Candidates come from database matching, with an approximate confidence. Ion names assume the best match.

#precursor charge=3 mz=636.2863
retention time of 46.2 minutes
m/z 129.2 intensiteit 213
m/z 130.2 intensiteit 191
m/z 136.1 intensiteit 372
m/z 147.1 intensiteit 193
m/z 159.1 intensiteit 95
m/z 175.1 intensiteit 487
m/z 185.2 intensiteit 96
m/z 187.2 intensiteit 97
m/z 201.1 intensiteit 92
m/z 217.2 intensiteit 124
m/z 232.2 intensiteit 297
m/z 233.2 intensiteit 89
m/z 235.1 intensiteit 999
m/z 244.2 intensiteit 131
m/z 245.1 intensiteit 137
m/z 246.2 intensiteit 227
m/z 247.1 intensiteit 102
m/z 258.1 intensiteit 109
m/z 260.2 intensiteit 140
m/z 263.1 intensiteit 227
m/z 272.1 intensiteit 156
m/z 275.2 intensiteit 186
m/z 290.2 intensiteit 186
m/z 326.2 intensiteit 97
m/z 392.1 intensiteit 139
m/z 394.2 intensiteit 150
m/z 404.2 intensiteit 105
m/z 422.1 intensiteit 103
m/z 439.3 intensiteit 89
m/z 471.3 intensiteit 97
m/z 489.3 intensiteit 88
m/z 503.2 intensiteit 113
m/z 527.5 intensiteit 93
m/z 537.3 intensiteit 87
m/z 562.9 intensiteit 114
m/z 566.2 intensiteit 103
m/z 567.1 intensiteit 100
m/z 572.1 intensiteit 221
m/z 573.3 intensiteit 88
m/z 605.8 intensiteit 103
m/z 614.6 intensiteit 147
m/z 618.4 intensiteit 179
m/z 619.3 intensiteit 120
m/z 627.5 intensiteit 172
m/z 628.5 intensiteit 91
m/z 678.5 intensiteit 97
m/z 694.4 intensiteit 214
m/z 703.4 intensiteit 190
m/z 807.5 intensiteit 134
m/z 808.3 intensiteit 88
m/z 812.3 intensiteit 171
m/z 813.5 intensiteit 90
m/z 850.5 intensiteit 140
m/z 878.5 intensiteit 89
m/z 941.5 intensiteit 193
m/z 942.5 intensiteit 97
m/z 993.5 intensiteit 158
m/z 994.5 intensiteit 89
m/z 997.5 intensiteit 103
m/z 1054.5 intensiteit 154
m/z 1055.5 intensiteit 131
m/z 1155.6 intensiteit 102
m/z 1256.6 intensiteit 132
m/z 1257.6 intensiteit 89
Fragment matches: 147.1 [y1]; 246.2 [y2]; 489.3 [y4]; 618.4 [y5]; 812.3 [y7]; 941.5 [y8]; 1054.5 [y9]; 1155.6 [y10]; 1256.6 [y11]; 678.5 [y12 2+]; 263.1 [b2]; 392.1 [b3]; 235.1 [a2]; 245.1 [b2-H2O or y4 2+]; 471.3 [y8 2+ or y4-H2O]; 813.5 [y7 isotope]; 942.5 [y8 isotope]; 1055.5 [y9 isotope]; 1257.6 [y11 isotope]
Top candidate: DFEC(cam)VTTLEGHENEVK
Reliability: 99%
Alternative assignments: none found
Modifications: carbamidomethylation on C4
Error: -2.3 ppm
Intensity explained: 35%
Bond coverage: 12 of 15
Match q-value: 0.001
Source protein: Probable cytosolic iron-sulfur protein assembly protein CIAO1 (CIAO1, O76071)
Protein's organism: Homo sapiens
Measured neutral mass: 1905.837 Da
Specificity: one end was not made by the enzyme

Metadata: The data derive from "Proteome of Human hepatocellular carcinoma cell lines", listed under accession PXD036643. The sample analysed here came from Homo sapiens. Conditions of this sample: run type: fraction series; strain: HCCLM3; material: cultured cells; health: hepatocellular carcinoma; medium: DMEM with 10% fetal bovine serum; extract: whole-cell lysate tryptic peptides, high-pH reversed-phase fractionated; fraction: 1. The proteins were cleaved with trypsin. Spectra were recorded on Q Exactive HF using HCD fragmentation. Fragment masses are of low resolution, good to about 0.5 m/z.